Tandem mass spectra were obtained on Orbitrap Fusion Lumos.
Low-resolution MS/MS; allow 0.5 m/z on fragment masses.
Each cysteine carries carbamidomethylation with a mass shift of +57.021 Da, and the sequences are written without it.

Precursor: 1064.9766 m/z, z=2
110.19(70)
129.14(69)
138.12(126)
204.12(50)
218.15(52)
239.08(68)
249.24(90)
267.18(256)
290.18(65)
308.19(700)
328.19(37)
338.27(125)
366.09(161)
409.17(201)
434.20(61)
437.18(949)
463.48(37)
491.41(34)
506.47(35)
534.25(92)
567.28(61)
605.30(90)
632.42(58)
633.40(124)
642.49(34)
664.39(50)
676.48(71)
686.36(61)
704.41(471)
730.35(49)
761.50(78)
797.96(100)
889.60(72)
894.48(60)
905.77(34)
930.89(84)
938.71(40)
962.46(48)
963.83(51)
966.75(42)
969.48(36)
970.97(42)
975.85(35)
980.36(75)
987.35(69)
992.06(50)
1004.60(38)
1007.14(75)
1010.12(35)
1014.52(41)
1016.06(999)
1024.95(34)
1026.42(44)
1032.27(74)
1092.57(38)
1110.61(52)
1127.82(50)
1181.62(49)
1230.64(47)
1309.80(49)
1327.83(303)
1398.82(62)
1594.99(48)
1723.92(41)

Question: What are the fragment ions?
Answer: y2 218.15 | y4 434.20 | y6 730.35 | y8 987.35 | b3 308.19 | b4 437.18 | b5 534.25 | b6 633.40 | b7 704.41 | y1-H2O 129.14 | y6-H3PO4 632.42 | y7-H3PO4 761.50 | y8-H3PO4 889.60 | y8-H2O 969.48 | y9-H3PO4 1004.60 | y10-H3PO4 2+ 567.28 | y11-H3PO4 1230.64 | y12-H3PO4 2+ 664.39 | y15-H3PO4 2+ 797.96 | y16-H3PO4 1723.92 | y17-H3PO4 2+ 930.89 | y17-H2O 2+ 970.97 | b3-H2O 290.18 | b7-H2O 686.36 | a4 409.17 | a6 605.30 | a7 676.48 | precursor-H3PO4 2+ 1016.06 | immonium H 110.19

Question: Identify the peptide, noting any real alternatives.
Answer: VAHEPVAPPEDKES[+79.9663]ESEAK
Probability: 0.85
Runners-up: VAHEPVAPPEDKESES[+79.9663]EAK (confidence 0.15)
The site of the modification is ambiguous.

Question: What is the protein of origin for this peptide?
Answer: Phosphatidate cytidylyltransferase 2 (CDS2, O95674), residues 8 to 26.

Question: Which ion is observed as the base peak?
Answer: It is precursor-H3PO4 2+ at m/z 1016.06: the whole peptide after loss of phosphoric acid.